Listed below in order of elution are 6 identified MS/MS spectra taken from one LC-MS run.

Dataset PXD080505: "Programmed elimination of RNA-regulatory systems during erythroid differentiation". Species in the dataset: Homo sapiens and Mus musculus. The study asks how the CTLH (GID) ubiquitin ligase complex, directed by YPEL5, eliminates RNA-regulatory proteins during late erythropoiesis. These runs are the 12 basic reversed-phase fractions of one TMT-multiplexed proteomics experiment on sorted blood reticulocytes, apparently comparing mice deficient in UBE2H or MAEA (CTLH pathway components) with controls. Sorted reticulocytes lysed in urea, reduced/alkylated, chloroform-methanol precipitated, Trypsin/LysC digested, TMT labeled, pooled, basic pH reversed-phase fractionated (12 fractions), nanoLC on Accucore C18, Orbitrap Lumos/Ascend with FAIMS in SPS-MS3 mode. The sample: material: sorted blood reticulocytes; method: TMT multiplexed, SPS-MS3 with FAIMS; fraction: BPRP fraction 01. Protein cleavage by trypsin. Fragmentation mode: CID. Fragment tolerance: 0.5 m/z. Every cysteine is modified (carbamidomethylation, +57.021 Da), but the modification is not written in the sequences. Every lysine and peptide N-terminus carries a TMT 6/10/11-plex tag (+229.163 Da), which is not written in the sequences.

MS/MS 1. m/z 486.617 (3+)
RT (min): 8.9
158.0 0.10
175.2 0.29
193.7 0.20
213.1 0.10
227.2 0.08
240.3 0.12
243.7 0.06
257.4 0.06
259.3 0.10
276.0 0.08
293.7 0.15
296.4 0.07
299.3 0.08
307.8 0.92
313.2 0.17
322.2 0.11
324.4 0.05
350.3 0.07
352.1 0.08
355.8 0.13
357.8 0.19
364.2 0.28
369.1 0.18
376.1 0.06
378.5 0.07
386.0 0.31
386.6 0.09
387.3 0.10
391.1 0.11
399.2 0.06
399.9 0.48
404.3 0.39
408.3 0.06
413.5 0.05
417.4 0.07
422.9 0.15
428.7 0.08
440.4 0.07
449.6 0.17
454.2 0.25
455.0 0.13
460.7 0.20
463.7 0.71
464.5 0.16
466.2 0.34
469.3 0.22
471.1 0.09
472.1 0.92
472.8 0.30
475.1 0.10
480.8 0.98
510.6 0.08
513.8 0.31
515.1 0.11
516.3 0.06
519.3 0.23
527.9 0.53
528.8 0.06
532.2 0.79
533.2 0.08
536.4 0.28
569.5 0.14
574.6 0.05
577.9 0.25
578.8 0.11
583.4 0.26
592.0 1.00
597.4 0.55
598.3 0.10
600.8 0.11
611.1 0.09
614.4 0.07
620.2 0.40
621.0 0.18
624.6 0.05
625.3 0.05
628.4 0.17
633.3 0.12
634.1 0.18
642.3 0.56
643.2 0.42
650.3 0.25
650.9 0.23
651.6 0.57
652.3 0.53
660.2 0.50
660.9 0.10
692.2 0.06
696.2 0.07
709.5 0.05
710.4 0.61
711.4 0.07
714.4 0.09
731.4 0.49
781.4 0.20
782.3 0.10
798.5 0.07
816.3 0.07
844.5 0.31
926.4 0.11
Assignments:
- 158.0: y1-NH3
- 175.2: y1
- 276.0: y2
- 307.8: b3++
- 364.2: b4++
- 399.9: b5++
- 404.3: y3
- 422.9: y7++
- 463.7: b6++
- 480.8: prec-H2O+++
- 527.9: b7++
- 532.2: y4
- 533.2: y4 iso1
- 592.0: b8++
- 614.4: b3
- 642.3: b9++
- 660.2: y5
- 709.5: b4-H2O
- 731.4: y6
- 798.5: b5
- 844.5: y7
- 926.4: b6
Possible identities:
1) RVELAQQQTR - 99%
Formula: C58[13C]4H109N20[15N]O19; Calculated mass: 1456.8313 Da; Share of listed intensity explained: 40%; Bond coverage: 7 of 9; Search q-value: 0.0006; Residues the ladder does not order: R1-E3

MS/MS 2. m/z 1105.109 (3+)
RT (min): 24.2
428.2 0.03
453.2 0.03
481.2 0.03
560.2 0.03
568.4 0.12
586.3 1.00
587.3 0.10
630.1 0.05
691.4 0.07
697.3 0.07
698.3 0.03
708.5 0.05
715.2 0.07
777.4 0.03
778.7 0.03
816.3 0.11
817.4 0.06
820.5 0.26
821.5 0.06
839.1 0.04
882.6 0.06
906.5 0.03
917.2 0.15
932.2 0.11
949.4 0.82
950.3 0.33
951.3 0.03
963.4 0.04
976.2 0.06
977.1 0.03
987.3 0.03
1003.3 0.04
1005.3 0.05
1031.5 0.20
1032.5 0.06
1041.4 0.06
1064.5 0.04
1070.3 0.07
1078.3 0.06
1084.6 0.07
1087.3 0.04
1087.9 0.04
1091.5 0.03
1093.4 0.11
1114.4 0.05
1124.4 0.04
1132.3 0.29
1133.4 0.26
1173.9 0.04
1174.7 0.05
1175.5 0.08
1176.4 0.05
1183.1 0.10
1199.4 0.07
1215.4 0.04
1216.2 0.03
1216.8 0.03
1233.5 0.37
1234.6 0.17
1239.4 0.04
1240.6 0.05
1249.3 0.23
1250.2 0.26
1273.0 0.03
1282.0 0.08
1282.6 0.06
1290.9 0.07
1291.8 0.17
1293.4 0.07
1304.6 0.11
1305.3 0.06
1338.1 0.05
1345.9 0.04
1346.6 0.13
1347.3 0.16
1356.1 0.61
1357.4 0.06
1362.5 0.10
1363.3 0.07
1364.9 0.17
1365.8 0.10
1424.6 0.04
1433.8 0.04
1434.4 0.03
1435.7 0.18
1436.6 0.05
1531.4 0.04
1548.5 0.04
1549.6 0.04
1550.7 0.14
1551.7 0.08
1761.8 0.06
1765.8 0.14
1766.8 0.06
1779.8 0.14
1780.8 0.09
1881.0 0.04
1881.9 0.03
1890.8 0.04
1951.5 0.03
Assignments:
- 586.3: y5
- 587.3: y5 iso1
- 691.4: b4
- 697.3: y6-H2O
- 698.3: y6-H2O iso1
- 715.2: y6
- 816.3: y7
- 817.4: y7 iso1
- 820.5: b5
- 821.5: b5 iso1
- 839.1: y15++
- 882.6: y16++
- 917.2: y8
- 932.2: b14-H2O++
- 949.4: b6
- 950.3: b6 iso1
- 1031.5: y9
- 1032.5: y9 iso1
- 1091.5: b17++
- 1175.5: b8
- 1176.4: b8 iso1
- 1183.1: y21++
- 1233.5: y11
- 1234.6: y11 iso1
- 1249.3: b20++
- 1304.6: b9
- 1362.5: y12
- 1364.9: b22++
- 1433.8: y13
- 1435.7: b10
- 1436.6: b10 iso1
- 1550.7: b11
- 1551.7: b11 iso1
- 1765.8: b13
- 1766.8: b13 iso1
Possible identities:
1) ENSMEEPEEMDSQDAETTNTTEPMDHS - 99%
Formula: C127[13C]4H202N33[15N]O60S3; Calculated mass: 3312.3067 Da; Share of listed intensity explained: 54%; Bond coverage: 18 of 26; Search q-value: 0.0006; Source protein: Deubiquitinating protein VCPIP1 (Vcpip1, Q8CDG3); Residues the ladder does not order: E1-M4, P7-E8, P23-S27

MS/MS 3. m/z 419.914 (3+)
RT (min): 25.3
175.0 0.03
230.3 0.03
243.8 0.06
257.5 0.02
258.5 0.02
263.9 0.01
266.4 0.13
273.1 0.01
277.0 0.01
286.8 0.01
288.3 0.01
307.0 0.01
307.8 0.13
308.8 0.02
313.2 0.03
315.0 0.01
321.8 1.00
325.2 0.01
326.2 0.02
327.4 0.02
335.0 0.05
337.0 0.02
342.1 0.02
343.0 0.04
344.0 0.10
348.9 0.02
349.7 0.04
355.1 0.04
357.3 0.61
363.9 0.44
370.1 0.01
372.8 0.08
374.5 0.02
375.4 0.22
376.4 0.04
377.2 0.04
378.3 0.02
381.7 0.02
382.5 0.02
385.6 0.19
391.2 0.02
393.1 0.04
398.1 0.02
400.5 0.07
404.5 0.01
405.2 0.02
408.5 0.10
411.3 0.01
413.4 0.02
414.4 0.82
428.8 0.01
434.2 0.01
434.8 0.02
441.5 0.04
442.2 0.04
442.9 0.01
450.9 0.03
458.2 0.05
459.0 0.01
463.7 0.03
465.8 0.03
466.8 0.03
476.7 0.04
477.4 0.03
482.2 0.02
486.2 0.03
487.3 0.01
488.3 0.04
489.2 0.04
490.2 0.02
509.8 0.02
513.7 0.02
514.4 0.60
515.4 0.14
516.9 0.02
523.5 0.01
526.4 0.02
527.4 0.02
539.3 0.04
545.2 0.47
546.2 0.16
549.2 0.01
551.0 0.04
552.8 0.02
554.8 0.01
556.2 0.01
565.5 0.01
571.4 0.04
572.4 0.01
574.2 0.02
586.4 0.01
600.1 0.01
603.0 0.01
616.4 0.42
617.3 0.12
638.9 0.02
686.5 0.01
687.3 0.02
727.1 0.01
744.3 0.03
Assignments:
- 175.0: y1
- 321.8: b3++
- 357.3: b4++
- 363.9: y7-H2O++
- 372.8: y7++
- 375.4: y3
- 376.4: y3 iso1
- 385.6: b5++
- 488.3: y4
- 514.4: b2
- 515.4: b2 iso1
- 545.2: y5
- 546.2: y5 iso1
- 616.4: y6
- 617.3: y6 iso1
Possible identities:
1) FHQAGLSLR - 99%
Formula: C54[13C]4H93N16[15N]O14; Calculated mass: 1256.7192 Da; Share of listed intensity explained: 59%; Bond coverage: 6 of 8; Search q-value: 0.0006; Residues the ladder does not order: F1-H2, S7-L8

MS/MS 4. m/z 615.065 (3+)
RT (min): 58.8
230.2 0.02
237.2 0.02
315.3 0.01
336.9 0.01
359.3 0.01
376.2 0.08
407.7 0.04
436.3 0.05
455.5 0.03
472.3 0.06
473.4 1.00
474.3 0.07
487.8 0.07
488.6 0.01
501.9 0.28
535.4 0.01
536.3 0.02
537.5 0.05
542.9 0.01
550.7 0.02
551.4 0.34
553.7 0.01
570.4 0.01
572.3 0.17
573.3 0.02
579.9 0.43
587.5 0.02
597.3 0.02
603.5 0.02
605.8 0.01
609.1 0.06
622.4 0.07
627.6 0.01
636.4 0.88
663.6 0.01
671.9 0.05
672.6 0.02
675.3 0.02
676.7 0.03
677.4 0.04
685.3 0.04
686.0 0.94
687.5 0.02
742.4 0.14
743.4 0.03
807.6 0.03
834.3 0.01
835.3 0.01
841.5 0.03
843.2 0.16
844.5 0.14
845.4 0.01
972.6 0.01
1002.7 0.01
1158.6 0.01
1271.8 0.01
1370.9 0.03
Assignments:
- 237.2: y2++
- 376.2: y1
- 407.7: b3++
- 436.3: b4++
- 473.4: y2
- 474.3: y2 iso1
- 501.9: b5++
- 551.4: b6++
- 572.3: y3
- 573.3: y3 iso1
- 579.9: b7++
- 609.1: prec-H2O+++
- 636.4: b8++
- 686.0: b9++
- 742.4: y5
- 743.4: y5 iso1
- 841.5: y6
- 972.6: y7
- 1158.6: b7
- 1370.9: b9
Possible identities:
1) KINGMVGLVPK - 99%
Formula: C76[13C]12H154N17[15N]3O19S; Calculated mass: 1842.1733 Da; Share of listed intensity explained: 80%; Bond coverage: 8 of 10; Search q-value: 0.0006; Residues the ladder does not order: K1-N3

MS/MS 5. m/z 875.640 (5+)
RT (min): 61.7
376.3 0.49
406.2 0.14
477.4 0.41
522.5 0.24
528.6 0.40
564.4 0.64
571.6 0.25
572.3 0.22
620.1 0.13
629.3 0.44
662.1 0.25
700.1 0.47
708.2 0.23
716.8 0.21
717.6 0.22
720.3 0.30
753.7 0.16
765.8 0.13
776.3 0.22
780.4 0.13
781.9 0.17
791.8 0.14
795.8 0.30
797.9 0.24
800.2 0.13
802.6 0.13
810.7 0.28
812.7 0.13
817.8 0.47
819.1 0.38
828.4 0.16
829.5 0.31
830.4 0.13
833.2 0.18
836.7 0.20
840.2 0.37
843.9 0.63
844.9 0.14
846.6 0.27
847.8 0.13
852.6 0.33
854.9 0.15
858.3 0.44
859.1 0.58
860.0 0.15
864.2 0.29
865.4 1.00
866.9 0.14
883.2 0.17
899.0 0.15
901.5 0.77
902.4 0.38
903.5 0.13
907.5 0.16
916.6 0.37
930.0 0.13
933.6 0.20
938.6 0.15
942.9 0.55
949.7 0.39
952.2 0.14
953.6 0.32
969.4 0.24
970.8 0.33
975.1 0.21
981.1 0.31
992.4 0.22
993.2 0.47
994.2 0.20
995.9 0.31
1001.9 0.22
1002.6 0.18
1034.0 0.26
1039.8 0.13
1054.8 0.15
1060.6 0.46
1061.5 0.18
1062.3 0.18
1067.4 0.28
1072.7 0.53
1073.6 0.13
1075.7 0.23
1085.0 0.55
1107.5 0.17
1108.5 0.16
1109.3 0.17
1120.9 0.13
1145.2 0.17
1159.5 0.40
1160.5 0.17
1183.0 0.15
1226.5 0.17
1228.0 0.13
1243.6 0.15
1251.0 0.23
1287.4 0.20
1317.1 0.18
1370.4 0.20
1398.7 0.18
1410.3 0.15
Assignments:
- 376.3: y1
- 477.4: y2
- 564.4: y3
- 629.3: b4
- 829.5: b6
- 830.4: b6 iso1
- 901.5: y22+++ or y15++
- 952.2: b18++
- 1072.7: y28+++
- 1159.5: b9
- 1160.5: b9 iso1
- 1287.4: b22++
- 1398.7: b12
Possible identities:
1) VNDASINTDPAASTSASAVDVKPAASCAETGFDMSTK - 99%
Formula: C175[13C]12H304N45[15N]3O67S2; Calculated mass: 4373.1611 Da; Share of listed intensity explained: 18%; Bond coverage: 9 of 36; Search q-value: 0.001; Source protein: Tax1-binding protein 1 homolog (Tax1bp1, Q3UKC1); Residues the ladder does not order: V1-A4, S5-I6, N7-D9, P10-A12, S13-A18, V19-K22, P23-M34

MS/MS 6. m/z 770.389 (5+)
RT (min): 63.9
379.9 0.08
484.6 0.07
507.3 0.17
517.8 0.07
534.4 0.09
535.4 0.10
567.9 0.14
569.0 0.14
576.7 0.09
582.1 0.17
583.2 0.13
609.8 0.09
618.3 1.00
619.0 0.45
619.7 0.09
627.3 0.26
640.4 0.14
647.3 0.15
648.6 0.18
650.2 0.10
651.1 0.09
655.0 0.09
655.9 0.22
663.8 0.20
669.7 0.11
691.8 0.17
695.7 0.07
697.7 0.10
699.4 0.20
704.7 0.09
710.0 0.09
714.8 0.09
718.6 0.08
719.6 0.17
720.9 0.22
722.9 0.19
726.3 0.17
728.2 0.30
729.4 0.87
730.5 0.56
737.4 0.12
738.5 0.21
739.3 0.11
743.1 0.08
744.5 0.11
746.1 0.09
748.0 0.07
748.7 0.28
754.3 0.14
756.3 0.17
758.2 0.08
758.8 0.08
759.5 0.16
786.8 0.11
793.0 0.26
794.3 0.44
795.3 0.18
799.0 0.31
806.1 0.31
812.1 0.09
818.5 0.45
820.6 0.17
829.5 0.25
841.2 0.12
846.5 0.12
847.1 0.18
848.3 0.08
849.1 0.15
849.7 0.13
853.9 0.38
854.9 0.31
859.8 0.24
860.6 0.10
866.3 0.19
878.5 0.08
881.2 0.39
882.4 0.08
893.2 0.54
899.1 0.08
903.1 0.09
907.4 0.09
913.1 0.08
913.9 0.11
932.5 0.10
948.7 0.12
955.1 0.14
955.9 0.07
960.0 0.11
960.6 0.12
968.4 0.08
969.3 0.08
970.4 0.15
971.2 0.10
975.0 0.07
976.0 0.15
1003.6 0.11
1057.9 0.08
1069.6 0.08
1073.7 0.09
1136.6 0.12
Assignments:
- 484.6: y10++
- 535.4: y5 or y11++
- 650.2: y6
- 729.4: b5
- 737.4: y7
- 794.3: y8
- 795.3: y8 iso1
- 881.2: y9
- 955.1: y20++
- 968.4: y10
- 970.4: b8 or b19++
- 1003.6: y21++
- 1069.6: y11
Possible identities:
1) ELSGLPSGPSVGSGPPPPPPGPPPPPISTSSGSDDSASR - 90%
Formula: C164[13C]4H264N43[15N]O59; Calculated mass: 3846.9115 Da; Share of listed intensity explained: 16%; Bond coverage: 9 of 38; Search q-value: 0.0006; Source protein: Adenylyl cyclase-associated protein 1 (Cap1, P40124); Residues the ladder does not order: E1-L5, P6-P18, P20-S28, D34-R39